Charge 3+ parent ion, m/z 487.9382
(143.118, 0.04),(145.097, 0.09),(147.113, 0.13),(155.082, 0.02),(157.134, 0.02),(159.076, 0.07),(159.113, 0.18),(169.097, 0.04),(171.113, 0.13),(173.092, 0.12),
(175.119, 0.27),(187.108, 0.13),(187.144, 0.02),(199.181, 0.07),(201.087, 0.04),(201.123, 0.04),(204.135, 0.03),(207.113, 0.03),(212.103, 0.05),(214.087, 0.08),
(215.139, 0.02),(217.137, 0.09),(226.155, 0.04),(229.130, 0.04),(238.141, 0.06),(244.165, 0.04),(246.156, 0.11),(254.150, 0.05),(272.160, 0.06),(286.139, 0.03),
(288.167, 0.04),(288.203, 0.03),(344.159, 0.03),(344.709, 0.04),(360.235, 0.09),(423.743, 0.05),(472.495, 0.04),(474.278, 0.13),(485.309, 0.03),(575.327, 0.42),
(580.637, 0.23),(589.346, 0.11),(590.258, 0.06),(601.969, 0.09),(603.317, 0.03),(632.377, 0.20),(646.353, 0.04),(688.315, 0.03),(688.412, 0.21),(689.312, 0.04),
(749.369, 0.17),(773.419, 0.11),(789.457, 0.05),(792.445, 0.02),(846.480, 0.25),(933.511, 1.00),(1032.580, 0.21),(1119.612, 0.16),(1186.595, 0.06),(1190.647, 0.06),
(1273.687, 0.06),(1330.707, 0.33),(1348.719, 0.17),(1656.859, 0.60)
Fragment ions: a2 (143.12), int TA-CO (145.10), int TA-H2O (155.08), int GT (159.08), int SV-CO (159.11), int SV-H2O (169.10), b2 (171.11), int TA (173.09), y1 (175.12), int SV (187.11), int TI-CO (187.14), int TI (215.14), y4-NH3^2 (229.13), a3 (244.17), b3-H2O (254.15), b3 (272.16), y5^2 (288.17), y6^2 (344.71), y3 (360.24), y8^2 (423.74), y4 (474.28), y5 (575.33), y13^2 (646.35), y6 (688.41), y7 (789.46), y8 (846.48), y9 (933.51), y10 (1032.58), y11 (1119.61), y12 (1190.65), y13-H2O (1273.69), y14-H2O (1330.71), y14 (1348.72)
Assignment: LGTASVSGTITNGKR - near certain, 99%
Modifications: none
Formula: C60H108N20O22
Error: -1.3 ppm
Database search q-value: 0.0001
From protein: p21-activated protein kinase-interacting protein 1 (Pak1ip1, Q9DCE5)
Protein positions: 192-206
Observed mass: 1460.793 Da

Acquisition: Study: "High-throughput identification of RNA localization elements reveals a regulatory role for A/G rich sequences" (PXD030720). The sample was obtained from Mus musculus. Sample conditions: material: RNA pull-down eluate from differentiated neuronal cell lysate; extract: desthiobiotinylated RNA affinity purification. Cleavage enzyme: trypsin. Spectra were acquired on Q Exactive HF. Fragment m/z values are singly charged equivalents where a charge could be assigned, and as recorded otherwise.